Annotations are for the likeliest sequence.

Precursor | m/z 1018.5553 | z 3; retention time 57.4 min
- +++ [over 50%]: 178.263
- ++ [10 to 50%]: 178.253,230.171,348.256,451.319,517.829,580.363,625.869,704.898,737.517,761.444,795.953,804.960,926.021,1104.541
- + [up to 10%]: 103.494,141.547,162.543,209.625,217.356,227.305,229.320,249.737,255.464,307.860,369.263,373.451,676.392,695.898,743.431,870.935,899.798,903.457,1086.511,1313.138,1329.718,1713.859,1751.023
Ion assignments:
| m/z | ion |
|---|---|
| 451.319 | y1 +K[TMTpro] |
| 580.363 | y2 +E |
| 743.431 | y3 +Y |
| 903.457 | y4 +C[Carbamidomethyl] |
| 1104.541 | y6 +SN |
| 737.517 | b1 +[TMTpro]-K[TMTpro] |
| 369.263 | b1++ |
| 517.829 | b4++ +PAE |
| 625.869 | b6++ +SE |
| 676.392 | b7++ +T |
| 704.898 | b8++ +G |
| 761.444 | b9++ +L |
| 804.960 | b10++ +S |
| 926.021 | b12++ +LE |
| 1086.511 | y6-H2O |
| 695.898 | b8-H2O++ |
| 795.953 | b10-H2O++ |
ID: [TMTpro]-K[TMTpro]PAESETGLSLEVSNC[Carbamidomethyl]YEK[TMTpro], strong
Mods: a TMTpro tag on the N-terminus, a TMTpro tag on K1, carbamidomethylation on C16 and a TMTpro tag on K19
Theoretical neutral mass: 3052.6209 Da
Error: +7.6 ppm
From protein: RNA-binding protein 20 (Rbm20, Q3UQS8)
Position in protein: 987-1005
Protein's organism: Mus musculus
Order taken from the database: P2-E4, S5-E6, L11-E12, S14-N15

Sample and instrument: The sample originates from Mus musculus. Conditions of this sample: material: heart. The protease used was trypsin. Spectra were acquired by HCD fragmentation; the instrument was Orbitrap Fusion Lumos.